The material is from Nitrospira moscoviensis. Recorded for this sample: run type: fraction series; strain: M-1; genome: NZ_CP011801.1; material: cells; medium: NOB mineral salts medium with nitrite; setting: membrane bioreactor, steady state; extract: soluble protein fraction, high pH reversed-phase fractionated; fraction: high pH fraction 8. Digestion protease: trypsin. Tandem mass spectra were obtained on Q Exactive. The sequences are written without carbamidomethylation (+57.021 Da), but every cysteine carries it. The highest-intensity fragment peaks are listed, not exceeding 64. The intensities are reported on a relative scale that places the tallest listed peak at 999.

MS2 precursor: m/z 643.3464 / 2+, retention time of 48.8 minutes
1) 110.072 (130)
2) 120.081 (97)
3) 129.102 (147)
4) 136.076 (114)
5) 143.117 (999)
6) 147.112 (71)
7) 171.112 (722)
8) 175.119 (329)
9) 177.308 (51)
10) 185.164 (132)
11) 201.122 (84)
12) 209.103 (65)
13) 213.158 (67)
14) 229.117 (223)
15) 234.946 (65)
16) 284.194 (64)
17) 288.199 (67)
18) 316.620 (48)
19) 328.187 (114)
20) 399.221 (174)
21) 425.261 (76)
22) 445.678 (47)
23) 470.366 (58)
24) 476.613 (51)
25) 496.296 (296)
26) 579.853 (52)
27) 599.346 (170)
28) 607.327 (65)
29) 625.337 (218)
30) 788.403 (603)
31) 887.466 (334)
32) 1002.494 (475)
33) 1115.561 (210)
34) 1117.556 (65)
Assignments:
110.072	imm H
136.076	imm Y
143.117	a2
171.112	b2
175.119	y1
185.164	VL-CO internal
201.122	LD-CO internal
209.103	AH internal
213.158	VL internal
229.117	LD internal
284.194	b3
288.199	y2
328.187	VLD internal
399.221	b4
425.261	y3
496.296	y4
607.327	y5-H2O
625.337	y5
788.403	y6
887.466	y7
1002.494	y8
1115.561	y9
Peptide call: AVLDVYEAHIR
P(correct): 99%
Calculated mass: 1284.6826 Da; Matched intensity: 86%; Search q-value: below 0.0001; Organism: Nitrospira moscoviensis; Neutral mass: 1284.678 Da; Residues the ladder does not order: A1-V2